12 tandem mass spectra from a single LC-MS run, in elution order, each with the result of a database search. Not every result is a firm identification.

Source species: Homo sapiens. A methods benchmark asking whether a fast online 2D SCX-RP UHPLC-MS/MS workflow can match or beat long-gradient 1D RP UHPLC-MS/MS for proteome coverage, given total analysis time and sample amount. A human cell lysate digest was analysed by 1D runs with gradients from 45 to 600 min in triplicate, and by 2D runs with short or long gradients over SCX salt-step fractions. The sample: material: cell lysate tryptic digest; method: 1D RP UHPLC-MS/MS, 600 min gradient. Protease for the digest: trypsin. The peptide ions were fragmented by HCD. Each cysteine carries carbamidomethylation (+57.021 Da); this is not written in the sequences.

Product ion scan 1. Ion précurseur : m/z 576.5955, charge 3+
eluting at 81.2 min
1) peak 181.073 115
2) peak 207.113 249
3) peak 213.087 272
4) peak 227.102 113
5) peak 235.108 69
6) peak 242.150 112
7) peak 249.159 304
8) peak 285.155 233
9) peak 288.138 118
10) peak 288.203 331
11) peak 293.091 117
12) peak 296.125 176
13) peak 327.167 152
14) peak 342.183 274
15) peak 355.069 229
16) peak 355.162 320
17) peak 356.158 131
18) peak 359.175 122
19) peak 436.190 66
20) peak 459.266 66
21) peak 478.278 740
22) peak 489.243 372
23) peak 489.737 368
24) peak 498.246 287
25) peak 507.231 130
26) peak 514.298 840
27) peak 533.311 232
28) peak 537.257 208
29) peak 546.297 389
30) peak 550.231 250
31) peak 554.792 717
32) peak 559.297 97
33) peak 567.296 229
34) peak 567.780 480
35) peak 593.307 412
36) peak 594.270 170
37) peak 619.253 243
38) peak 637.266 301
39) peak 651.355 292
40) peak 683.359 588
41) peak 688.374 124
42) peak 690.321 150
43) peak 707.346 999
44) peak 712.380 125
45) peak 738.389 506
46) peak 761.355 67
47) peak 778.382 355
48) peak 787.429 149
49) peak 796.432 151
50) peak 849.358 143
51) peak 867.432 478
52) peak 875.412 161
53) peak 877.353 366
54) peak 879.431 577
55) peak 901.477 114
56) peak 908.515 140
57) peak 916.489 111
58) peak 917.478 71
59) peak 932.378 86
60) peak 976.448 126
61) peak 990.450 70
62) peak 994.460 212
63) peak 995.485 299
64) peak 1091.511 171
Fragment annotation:
181.073	b(1)
356.158	int. GPNS
436.190	b(4)
478.278	y(4)
537.257	y(10)-H2O++
550.231	b(5)
593.307	y(5)
619.253	b(6)-H2O
637.266	b(6)
690.321	y(6)-NH3
707.346	y(6)
761.355	y(7)-NH3
778.382	y(7)
849.358	b(8)
879.431	y(8)
932.378	b(9)-H2O
976.448	y(9)-H2O
994.460	y(9)
1091.511	y(10)
Proposed peptide: (carb)-HTGPNSPDTANDGFVR, 99%

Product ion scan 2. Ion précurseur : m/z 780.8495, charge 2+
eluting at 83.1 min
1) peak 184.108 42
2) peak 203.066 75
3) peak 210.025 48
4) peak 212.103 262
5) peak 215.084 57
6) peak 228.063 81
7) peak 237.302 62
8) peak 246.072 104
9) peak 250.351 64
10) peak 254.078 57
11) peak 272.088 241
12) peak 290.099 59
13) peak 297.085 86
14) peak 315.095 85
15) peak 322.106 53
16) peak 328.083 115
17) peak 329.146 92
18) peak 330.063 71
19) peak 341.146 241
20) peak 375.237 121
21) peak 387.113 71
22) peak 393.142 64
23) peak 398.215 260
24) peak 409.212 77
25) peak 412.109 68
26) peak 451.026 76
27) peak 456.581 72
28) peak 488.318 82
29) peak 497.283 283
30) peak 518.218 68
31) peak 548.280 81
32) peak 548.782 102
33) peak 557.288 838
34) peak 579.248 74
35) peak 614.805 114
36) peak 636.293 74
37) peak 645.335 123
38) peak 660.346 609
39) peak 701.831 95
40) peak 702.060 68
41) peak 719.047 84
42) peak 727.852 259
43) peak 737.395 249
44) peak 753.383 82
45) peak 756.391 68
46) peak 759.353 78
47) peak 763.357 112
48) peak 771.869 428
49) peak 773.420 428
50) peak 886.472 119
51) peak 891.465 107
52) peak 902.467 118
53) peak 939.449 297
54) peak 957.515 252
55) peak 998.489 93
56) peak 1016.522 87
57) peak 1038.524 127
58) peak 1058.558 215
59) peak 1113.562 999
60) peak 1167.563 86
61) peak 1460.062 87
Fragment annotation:
184.108	int. PN-CO
203.066	int. SD
212.103	int. PN
228.063	b(2)-H2O
246.072	b(2)
272.088	int. SSD-H2O
290.099	int. SSD
315.095	b(3)-H2O
341.146	int. PNE
398.215	y(3)
497.283	y(4)
548.280	y(9)-H2O++
548.782	y(9)-NH3++
557.288	y(9)++
614.805	y(10)++
660.346	y(5)
701.831	y(12)++
773.420	y(6)
902.467	y(7)
998.489	y(8)-H2O
1016.522	y(8)
1113.562	y(9)
Proposed peptide: (carb)-DSSDPNELYVNHK, 99%
Organism: Homo sapiens

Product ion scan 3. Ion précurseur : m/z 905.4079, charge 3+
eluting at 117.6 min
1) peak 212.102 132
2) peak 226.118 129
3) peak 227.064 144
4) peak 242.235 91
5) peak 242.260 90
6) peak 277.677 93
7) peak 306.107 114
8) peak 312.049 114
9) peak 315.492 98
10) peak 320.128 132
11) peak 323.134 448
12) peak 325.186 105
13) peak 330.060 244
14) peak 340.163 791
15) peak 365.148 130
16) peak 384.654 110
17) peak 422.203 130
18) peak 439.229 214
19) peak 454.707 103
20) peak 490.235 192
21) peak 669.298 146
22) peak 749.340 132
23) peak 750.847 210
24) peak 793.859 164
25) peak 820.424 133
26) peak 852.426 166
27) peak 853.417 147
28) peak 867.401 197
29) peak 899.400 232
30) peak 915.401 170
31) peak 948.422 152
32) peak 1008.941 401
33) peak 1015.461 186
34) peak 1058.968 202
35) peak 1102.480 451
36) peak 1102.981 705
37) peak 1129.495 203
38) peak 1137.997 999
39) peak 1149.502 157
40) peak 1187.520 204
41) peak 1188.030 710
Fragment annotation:
212.102	b(2)
226.118	int. PQ
323.134	b(3)-NH3
325.186	int. PQV
340.163	b(3)
422.203	b(4)-NH3
439.229	b(4)
490.235	y(4)
749.340	y(6)
793.859	y(14)++
867.401	b(8)-NH3
899.400	p-NH3+++
915.401	y(16)++
948.422	y(8)
1058.968	y(18)++
1102.480	y(19)++
1102.981	y(19)++ M+1
1129.495	y(20)-NH3++
1137.997	y(20)++
1149.502	y(10)
1187.520	y(21)++
1188.030	y(21)++ M+1
Proposed peptide: NPQVASTWNEVNSHSNAQCVSNNR selected as M+1, 90%
Organism: Homo sapiens

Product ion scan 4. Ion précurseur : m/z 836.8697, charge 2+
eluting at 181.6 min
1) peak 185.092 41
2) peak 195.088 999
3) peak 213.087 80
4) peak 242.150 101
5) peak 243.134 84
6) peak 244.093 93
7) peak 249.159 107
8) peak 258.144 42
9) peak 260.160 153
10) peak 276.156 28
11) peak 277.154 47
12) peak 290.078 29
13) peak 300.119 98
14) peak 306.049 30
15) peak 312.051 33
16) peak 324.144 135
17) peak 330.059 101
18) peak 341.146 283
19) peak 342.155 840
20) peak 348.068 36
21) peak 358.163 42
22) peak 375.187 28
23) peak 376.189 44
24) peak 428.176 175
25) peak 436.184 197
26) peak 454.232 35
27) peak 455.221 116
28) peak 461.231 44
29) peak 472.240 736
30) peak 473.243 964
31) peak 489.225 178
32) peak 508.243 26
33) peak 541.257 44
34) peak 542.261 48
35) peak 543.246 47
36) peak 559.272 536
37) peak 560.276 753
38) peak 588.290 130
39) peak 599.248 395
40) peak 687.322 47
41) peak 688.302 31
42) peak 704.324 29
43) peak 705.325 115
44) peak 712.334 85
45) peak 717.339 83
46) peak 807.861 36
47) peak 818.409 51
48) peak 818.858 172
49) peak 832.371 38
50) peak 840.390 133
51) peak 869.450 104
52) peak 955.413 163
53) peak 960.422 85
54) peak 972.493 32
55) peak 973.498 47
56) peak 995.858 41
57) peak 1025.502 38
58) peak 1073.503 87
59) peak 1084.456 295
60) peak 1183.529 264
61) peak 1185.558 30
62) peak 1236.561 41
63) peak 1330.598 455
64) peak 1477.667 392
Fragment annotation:
195.088	b(2)
242.150	int. QI
244.093	int. DQ
249.159	int. IY-CO
258.144	y(2)-H2O
276.156	y(2)
277.154	int. IY
290.078	int. CE
324.144	b(3)-H2O
342.155	b(3)
376.189	int. FVE
436.184	y(3)
461.231	a(4)
489.225	b(4)
588.290	b(5)
599.248	y(4)
712.334	y(5)
717.339	b(6)
807.861	y(12)++
832.371	b(7)
840.390	y(6)
955.413	y(7)
960.422	b(8)
1073.503	b(9)
1084.456	y(8)
1183.529	y(9)
1236.561	b(10)
1330.598	y(10)
1477.667	y(11)
Proposed peptide: GHFFVEDQIYCEK selected as M+1, 90%
Organism: Homo sapiens

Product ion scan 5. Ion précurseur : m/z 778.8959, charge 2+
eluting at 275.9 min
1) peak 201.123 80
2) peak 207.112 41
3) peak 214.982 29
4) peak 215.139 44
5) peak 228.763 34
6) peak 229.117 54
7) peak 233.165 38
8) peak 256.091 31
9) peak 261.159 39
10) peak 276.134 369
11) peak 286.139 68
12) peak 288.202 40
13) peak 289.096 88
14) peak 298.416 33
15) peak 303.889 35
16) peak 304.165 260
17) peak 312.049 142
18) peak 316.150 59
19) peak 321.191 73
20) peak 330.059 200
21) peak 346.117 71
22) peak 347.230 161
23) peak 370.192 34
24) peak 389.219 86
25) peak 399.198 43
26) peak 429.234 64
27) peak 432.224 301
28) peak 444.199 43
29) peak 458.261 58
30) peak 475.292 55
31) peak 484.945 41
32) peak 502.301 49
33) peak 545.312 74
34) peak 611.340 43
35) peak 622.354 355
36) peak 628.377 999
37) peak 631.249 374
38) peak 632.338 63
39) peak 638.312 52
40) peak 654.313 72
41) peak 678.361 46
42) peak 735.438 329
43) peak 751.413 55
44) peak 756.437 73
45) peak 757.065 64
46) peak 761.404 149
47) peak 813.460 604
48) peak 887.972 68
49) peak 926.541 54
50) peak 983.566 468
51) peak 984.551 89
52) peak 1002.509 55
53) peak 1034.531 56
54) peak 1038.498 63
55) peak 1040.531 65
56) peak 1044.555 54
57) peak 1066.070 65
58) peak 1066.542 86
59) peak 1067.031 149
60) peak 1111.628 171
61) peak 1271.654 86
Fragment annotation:
286.139	b(2)
288.202	y(2)
346.117	int. CQG
628.377	y(6)
631.249	b(5)
756.437	y(7)
813.460	y(8)
926.541	y(9)
983.566	y(10)
1111.628	y(11)
1271.654	y(12)
Proposed peptide: (carb)-ELCQGLGQPGSVLR, 99%
Organism: Homo sapiens

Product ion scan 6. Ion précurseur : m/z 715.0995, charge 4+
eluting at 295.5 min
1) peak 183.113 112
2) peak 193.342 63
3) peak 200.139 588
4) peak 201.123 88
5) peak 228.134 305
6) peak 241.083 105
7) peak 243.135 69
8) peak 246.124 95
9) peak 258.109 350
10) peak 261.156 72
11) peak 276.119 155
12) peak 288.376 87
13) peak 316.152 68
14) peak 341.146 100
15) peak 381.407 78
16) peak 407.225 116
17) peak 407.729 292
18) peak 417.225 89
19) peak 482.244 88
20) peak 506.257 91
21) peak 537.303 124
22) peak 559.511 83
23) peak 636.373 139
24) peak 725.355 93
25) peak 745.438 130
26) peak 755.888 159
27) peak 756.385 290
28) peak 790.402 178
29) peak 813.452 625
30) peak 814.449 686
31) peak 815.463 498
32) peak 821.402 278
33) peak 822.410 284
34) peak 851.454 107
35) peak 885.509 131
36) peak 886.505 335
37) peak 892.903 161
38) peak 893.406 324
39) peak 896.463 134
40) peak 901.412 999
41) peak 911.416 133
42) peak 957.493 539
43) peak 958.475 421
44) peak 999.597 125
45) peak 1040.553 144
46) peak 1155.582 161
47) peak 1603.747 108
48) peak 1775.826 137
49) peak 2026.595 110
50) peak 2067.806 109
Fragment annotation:
201.123	a(2)
506.257	y(4)
537.303	b(5)-H2O
636.373	b(6)-H2O
755.888	y(13)++
756.385	y(13)++ M+1
790.402	y(7)
821.402	y(14)++
892.903	y(15)-NH3++
893.406	y(15)-NH3++ M+1
901.412	y(15)++
1040.553	y(9)
1155.582	y(10)
Proposed peptide: EVKPTVQCICMNLQDHLNGLTETR selected as M+1, 65%; else EVKPTVQ(deam)CICMNLQDHLNGLTETR, 25%
The 1 Da shift has two readings: isotope or deamidation.
Organism: Homo sapiens

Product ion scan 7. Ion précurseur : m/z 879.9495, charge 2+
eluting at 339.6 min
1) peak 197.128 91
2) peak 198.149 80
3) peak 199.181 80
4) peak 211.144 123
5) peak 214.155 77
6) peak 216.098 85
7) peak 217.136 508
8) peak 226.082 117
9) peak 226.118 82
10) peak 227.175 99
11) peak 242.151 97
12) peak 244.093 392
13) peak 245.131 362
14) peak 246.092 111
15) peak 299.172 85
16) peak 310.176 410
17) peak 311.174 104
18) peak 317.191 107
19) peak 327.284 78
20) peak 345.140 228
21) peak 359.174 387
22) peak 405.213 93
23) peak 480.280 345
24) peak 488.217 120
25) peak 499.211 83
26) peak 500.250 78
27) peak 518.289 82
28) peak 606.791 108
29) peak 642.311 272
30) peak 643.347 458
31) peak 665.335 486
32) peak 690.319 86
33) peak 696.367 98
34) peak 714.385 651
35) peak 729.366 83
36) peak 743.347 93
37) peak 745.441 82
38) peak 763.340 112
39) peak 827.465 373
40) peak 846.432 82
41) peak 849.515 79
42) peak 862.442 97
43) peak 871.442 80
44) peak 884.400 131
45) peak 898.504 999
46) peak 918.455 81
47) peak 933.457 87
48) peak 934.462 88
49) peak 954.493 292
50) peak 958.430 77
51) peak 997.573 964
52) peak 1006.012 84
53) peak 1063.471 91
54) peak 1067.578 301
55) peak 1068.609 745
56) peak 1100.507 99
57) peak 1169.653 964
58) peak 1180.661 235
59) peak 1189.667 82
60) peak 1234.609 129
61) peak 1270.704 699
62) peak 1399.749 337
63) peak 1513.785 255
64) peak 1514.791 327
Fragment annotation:
216.098	int. NE-CO
217.136	a(2)
226.082	int. NE-H2O
242.151	int. AVA
244.093	int. NE
245.131	b(2)
246.092	int. MN
310.176	y(2)
345.140	int. NET
359.174	b(3)
405.213	int. LAYG
480.280	y(4)
488.217	b(4)
643.347	y(5)
690.319	b(6)
714.385	y(6)
743.347	b(7)-H2O
827.465	y(7)
898.504	y(8)
997.573	y(9)
1068.609	y(10)
1169.653	y(11)
1270.704	y(12)
1399.749	y(13)
1513.785	y(14)
1514.791	y(14) M+1
Proposed peptide: LMNETTAVALAYGIYK selected as M+1, 90%

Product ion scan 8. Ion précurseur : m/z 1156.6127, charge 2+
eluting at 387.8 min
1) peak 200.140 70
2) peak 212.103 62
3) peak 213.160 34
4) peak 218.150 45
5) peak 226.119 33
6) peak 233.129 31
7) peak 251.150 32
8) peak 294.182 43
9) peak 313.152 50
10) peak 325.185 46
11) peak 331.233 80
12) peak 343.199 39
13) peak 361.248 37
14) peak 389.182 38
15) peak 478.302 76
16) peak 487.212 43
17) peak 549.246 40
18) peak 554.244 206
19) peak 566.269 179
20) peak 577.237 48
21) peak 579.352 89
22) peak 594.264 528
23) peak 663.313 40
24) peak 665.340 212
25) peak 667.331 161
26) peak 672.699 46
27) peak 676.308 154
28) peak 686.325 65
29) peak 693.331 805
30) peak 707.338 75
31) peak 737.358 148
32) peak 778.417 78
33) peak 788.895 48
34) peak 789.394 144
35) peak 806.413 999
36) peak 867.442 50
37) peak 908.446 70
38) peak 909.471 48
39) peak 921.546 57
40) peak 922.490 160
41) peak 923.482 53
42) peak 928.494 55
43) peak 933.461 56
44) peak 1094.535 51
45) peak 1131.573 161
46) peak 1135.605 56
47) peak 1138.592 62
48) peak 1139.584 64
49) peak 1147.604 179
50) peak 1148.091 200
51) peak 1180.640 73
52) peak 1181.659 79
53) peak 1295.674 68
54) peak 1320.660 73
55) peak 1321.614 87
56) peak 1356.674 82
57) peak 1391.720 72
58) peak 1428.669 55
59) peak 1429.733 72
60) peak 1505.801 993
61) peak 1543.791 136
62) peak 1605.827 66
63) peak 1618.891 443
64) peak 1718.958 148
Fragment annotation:
200.140	a(3)
213.160	int. VL
218.150	y(2)
325.185	int. TLQ-H2O
331.233	y(3)
343.199	int. TLQ
478.302	y(4)
566.269	a(6)
577.237	b(6)-NH3
579.352	y(5)
594.264	b(6)
665.340	a(7)
676.308	b(7)-NH3
693.331	b(7)
737.358	b(14)-H2O++
778.417	a(8)
789.394	b(8)-NH3
806.413	b(8)
908.446	b(17)-H2O++
921.546	y(8)
1131.573	b(11)
1147.604	p-NH3++
1180.640	y(10)
1295.674	y(11)
1391.720	y(12)-NH3
1505.801	y(13)
1618.891	y(14)
Proposed peptide: VGADNHVLPLDCVTLQTFLAK selected as M+1, 90%
Organism: Homo sapiens

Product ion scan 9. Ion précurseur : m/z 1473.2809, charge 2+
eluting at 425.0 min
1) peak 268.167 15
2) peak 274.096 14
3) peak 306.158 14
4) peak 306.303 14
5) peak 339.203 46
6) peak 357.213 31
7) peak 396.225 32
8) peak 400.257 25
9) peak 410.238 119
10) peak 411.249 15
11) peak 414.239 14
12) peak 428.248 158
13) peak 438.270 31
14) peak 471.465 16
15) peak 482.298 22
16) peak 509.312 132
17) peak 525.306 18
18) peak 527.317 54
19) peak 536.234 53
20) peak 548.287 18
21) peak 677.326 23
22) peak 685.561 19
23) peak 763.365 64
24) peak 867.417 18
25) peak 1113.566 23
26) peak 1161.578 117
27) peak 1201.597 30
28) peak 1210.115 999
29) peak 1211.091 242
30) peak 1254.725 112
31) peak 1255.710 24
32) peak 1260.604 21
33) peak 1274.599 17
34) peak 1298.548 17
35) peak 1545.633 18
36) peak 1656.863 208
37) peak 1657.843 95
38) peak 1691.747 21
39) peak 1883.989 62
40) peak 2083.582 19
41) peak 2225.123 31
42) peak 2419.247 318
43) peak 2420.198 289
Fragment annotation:
268.167	int. AVP
306.158	y(2)
339.203	b(4)-H2O
357.213	b(4)
400.257	a(5)
410.238	b(5)-H2O
428.248	b(5)
509.312	b(6)-H2O
527.317	b(6)
536.234	int. PPPED
548.287	y(4)
677.326	y(5)
1161.578	y(20)++
1201.597	y(21)-NH3++
1210.115	y(21)++
1656.863	y(14)
1883.989	y(16)
2225.123	y(19)
2419.247	y(21)
Proposed peptide: AATLAVPPPEDVQPSAQQLELLELEMR, 90%
Organism: Homo sapiens

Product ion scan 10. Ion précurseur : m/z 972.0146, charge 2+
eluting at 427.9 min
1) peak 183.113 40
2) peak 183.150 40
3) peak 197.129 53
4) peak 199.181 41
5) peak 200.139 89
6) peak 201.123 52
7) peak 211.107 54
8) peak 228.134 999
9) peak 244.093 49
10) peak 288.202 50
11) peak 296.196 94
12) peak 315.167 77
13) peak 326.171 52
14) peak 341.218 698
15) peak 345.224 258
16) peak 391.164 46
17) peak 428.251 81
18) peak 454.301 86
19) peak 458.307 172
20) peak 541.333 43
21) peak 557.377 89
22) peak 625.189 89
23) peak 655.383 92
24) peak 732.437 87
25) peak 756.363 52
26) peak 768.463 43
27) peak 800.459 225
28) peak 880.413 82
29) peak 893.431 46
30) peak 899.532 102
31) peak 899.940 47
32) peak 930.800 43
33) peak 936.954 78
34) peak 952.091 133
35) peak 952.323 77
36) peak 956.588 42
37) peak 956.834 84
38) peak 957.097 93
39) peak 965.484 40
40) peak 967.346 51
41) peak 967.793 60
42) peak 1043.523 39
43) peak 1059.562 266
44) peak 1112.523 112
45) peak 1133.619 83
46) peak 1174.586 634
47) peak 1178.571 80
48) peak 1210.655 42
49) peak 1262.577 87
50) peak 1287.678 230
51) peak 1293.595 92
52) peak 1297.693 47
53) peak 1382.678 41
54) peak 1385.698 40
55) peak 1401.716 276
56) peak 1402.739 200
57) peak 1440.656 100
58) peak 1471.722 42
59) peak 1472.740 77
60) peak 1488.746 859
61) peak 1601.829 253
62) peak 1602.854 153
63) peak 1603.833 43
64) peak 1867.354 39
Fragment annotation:
183.113	int. IS-H2O
200.139	a(2)
201.123	int. IS
211.107	b(2)-NH3
228.134	b(2)
244.093	int. NE
288.202	y(2)
315.167	int. ISN
341.218	b(3)
345.224	y(3)
428.251	int. NIIS
454.301	b(4)
458.307	y(4)
541.333	b(5)
557.377	y(5)
655.383	b(6)
768.463	b(7)
800.459	y(7)
899.532	y(8)
1043.523	b(9)
1059.562	y(9)
1174.586	y(10)
1287.678	y(11)
1401.716	y(12)
1471.722	y(13)-NH3
1488.746	y(13)
1601.829	y(14)
Proposed peptide: LNIISNLDCVNEVIGIR selected as M+1, 90%

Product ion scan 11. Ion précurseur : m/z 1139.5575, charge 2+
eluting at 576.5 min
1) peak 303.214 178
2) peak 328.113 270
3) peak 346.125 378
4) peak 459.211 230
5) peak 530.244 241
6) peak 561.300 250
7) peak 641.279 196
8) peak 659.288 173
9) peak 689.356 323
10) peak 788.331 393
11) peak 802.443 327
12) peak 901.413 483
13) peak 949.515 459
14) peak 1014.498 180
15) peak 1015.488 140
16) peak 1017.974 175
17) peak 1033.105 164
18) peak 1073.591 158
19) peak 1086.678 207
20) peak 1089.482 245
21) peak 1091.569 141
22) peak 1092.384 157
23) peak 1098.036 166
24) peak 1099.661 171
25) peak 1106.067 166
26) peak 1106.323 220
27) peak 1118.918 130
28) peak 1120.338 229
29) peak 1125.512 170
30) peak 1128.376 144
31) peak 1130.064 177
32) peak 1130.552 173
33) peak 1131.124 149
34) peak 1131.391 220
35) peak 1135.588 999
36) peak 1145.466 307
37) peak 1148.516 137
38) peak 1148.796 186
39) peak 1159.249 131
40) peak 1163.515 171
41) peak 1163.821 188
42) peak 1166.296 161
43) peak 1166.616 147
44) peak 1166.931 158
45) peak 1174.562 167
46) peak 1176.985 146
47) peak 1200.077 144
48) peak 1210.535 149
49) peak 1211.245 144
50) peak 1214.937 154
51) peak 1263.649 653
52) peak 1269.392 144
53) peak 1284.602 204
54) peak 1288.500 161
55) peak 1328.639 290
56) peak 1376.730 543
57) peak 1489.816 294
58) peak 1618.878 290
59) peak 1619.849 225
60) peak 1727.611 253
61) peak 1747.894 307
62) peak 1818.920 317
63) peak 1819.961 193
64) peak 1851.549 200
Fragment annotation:
303.214	y(2)
328.113	b(3)-H2O
346.125	b(3)
459.211	b(4)
530.244	b(5)
561.300	y(4)
641.279	b(6)-H2O
659.288	b(6)
689.356	y(5)
788.331	b(7)
802.443	y(6)
901.413	b(8)
949.515	y(7)
1014.498	b(9)
1130.064	p-H2O++
1130.552	p-NH3++
1135.588	y(8)
1263.649	y(9)
1328.639	b(11)
1376.730	y(10)
1489.816	y(11)
1618.878	y(12)
1747.894	y(13)
1818.920	y(14)
Proposed peptide: DTELAEELLQWFLQEEKR selected as M+1, 90%
Organism: Homo sapiens

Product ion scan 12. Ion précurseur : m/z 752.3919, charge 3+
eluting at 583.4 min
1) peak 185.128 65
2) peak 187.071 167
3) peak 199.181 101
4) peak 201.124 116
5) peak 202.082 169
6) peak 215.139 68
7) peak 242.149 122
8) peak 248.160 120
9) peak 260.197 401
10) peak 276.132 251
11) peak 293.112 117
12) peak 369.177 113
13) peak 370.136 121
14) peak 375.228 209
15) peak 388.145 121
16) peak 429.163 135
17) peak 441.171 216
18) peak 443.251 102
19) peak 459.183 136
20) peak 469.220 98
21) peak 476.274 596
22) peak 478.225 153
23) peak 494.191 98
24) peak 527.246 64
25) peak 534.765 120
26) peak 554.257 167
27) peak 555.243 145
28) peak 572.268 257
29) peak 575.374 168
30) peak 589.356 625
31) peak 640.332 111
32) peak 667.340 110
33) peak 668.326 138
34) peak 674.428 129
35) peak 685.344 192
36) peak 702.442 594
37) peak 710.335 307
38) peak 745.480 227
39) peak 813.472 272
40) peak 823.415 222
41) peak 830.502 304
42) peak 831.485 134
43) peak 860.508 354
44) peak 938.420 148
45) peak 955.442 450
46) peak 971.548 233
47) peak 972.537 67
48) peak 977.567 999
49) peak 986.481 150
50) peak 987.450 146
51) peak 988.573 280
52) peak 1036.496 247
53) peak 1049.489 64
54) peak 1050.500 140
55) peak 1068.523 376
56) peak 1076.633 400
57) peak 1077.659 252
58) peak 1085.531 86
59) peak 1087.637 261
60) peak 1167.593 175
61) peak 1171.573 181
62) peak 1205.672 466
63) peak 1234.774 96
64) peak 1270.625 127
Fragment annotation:
185.128	int. AL
187.071	b(2)
201.124	int. LS
202.082	int. NS
215.139	int. LT
260.197	y(2)
276.132	int. FQ
293.112	int. YE
370.136	b(4)-H2O
375.228	y(3)
388.145	b(4)
441.171	b(5)-H2O
443.251	int. LLTD
459.183	b(5)
476.274	y(4)
494.191	int. SNYE
554.257	b(6)-H2O
555.243	b(6)-NH3
572.268	b(6)
589.356	y(5)
667.340	b(7)-H2O
668.326	b(7)-NH3
685.344	b(7)
702.442	y(6)
813.472	y(7)-NH3
830.502	y(7)
977.567	y(8)
1049.489	b(10)
1050.500	b(10) M+1
1076.633	y(9)
1205.672	y(10)
Proposed peptide: DANSALLSNYEVFQLLTDLK selected as M+1, 85%
Organism: Homo sapiens
Another precursor seems to contribute: QLNHFWEIVVQDGITLITK, 3+, precursor 752.08. Ions: b(2) 242.149, y(2) 248.160, y(5) 575.374, y(7) 745.480, y(8) 860.508, b(7) 955.442, y(9) 988.573, b(8) 1068.523, y(10) 1087.637, b(9) 1167.593